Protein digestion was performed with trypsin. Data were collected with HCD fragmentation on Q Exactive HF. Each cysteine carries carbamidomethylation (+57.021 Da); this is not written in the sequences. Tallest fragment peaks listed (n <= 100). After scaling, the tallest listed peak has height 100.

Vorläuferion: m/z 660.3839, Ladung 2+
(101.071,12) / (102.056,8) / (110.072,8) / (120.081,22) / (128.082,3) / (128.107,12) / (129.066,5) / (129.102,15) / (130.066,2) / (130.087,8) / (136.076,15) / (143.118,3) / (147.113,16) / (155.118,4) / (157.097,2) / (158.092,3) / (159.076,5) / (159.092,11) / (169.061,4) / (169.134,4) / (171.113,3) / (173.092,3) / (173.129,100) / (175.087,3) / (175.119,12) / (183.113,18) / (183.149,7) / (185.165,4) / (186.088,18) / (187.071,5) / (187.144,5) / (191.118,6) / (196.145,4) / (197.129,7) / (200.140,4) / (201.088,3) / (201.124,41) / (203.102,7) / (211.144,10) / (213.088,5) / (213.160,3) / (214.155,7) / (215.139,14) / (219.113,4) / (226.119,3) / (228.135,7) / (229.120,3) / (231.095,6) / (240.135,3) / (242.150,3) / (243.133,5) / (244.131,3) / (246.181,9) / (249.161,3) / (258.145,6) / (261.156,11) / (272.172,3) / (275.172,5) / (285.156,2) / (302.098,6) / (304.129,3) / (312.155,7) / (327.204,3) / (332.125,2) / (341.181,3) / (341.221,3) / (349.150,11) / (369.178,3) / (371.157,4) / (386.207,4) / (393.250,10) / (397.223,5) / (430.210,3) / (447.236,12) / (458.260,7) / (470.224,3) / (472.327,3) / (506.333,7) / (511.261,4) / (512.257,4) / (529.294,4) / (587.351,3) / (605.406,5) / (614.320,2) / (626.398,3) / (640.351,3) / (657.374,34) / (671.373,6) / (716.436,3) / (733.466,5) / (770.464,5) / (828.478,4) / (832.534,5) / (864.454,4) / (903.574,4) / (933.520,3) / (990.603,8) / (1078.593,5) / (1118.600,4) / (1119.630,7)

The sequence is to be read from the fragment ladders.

Precursor at m/z 660.3839 and 2+, hence neutral mass 1318.753 Da.

From the C-terminus, the y series, with water plus one proton (19.018) as its origin:
y1 147.113: +128.095 = K
y2 246.181: +99.068 = V
y3 393.250: +147.069 = F
y4 506.333: +113.083 = L/I
y5 605.406: +99.073 = V
y6 733.466: +128.060 = Q
y7 832.534: +99.068 = V
y8 903.574: +71.040 = A
y9 990.603: +87.029 = S
y10 1119.630: +129.027 = E
What is left from the last y ion to MH+: 200.13 = maybe L/I + S, or T + V; order not shown

These singly charged ions give only part of the sequence: <200.13>ESAVQVLFVK. Mass does not tell L from I, so L stands for either.

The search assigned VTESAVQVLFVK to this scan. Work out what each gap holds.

The gap of 200.13 is VT, calculated 200.116.
Whole peptide: calculated 1318.750 Da, measured 1318.753.

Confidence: confident, 99%
Identified fragments:
147.113: y1
246.181: y2
393.250: y3
506.333: y4
605.406: y5
733.466: y6
832.534: y7
903.574: y8
990.603: y9
1119.630: y10
201.124: b2
129.102: y1-H2O
130.087: y1-NH3
716.436: y6-NH3
183.113: b2-H2O
312.155: b3-H2O
470.224: b5-H2O
173.129: a2
327.204: internal VQV
341.221: internal QVL
101.071: immonium Q
102.056: immonium E
120.081: immonium F
Apparently also in the isolation window: TVGQYIPLWNK (2+), giving b3 258.145, y2 261.156, b4 386.207, y3 447.236, y5 657.374, y7 933.520, y9 1118.600